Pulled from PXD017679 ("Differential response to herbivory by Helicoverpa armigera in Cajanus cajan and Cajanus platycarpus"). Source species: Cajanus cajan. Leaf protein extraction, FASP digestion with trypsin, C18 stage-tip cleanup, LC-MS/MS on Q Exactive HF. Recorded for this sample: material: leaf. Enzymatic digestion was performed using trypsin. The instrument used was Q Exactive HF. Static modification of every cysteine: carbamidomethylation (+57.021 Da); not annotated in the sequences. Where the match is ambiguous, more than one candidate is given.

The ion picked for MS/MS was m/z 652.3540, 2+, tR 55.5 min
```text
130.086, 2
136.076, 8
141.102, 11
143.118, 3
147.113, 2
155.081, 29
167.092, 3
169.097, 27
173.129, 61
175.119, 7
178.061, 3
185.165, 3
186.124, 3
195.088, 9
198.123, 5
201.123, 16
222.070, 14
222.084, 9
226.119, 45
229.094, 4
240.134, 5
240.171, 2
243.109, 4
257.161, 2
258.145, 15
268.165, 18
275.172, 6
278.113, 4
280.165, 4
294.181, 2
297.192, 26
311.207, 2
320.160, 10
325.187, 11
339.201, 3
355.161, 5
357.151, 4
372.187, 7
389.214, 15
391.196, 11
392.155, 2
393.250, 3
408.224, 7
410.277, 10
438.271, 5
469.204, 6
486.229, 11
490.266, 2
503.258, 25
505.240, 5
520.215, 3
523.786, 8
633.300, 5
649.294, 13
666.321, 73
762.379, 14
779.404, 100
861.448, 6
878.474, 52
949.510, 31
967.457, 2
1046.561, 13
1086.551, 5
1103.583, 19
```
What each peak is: 130.086: y1-17; 136.076: Imm-Y; 141.102: internal PA-28; 147.113: y1; 155.081: internal GP; 169.097: internal PA; 173.129: a2; 201.123: b2; 226.119: internal GPA; 229.094: internal NN; 240.134: b3-18; 243.109: internal NQ; 257.161: y2-18; 258.145: b3; 268.165: internal LGP; 275.172: y2; 278.113: internal YN; 325.187: internal GPAV; 339.201: internal LGPA; 357.151: internal NNQ; 372.187: y3-17; 389.214: y3; 391.196: internal IYN; 392.155: internal YNN; 408.224: b5-18; 486.229: y4-17; 490.266: internal VIYN; 503.258: y4; 505.240: internal IYNN; 520.215: internal YNNQ; 523.786: y9^2+; 649.294: y5-17; 666.321: y5; 762.379: y6-17; 779.404: y6; 861.448: y7-17; 878.474: y7; 949.510: y8; 1046.561: y9; 1086.551: y10-17; 1103.583: y10
Call: SLGPAVIYNNQK
ID confidence: 0.99
Modifications: none | Molecular formula: C58H94N16O18 | Precursor error: +0.2 ppm | Protein's organism: Cajanus cajan | Measured neutral mass: 1302.693 Da | Residues whose order the peaks leave open: S1-L2